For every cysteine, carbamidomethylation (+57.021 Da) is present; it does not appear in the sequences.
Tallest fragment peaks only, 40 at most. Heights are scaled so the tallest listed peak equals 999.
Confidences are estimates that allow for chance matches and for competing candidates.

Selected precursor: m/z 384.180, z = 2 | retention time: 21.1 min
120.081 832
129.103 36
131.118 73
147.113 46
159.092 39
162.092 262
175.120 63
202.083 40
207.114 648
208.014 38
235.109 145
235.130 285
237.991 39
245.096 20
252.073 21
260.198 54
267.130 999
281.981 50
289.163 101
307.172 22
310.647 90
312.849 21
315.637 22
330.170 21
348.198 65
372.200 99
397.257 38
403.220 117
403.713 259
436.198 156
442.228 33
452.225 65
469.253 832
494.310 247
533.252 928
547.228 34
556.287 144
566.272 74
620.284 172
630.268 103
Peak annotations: 120.081 -> imm. F, 175.120 -> y1, 207.114 -> a2, 235.109 -> b2, 235.130 -> y4-CH4SO^2+, 245.096 -> internal-PM[+15.9949], 267.130 -> y4^2+, 289.163 -> y2, 310.647 -> y5^2+, 372.200 -> y3-CH4SO, 436.198 -> y3, 469.253 -> y4-CH4SO, 533.252 -> y4, 556.287 -> y5-CH4SO, 620.284 -> y5
Candidate: FSPM[+15.9949]NR
Chance of being right: 99%
PTMs: oxidation on M4
Formula: C32H50N10O10S
Monoisotopic mass: 766.3432 Da
From protein: Aminoacylase-1 (ACY1, Q03154)
Position in protein: 362-367
Species: Homo sapiens
Observed mass: 766.345 Da

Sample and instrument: Material from Homo sapiens was analysed. Fragmentation method: HCD.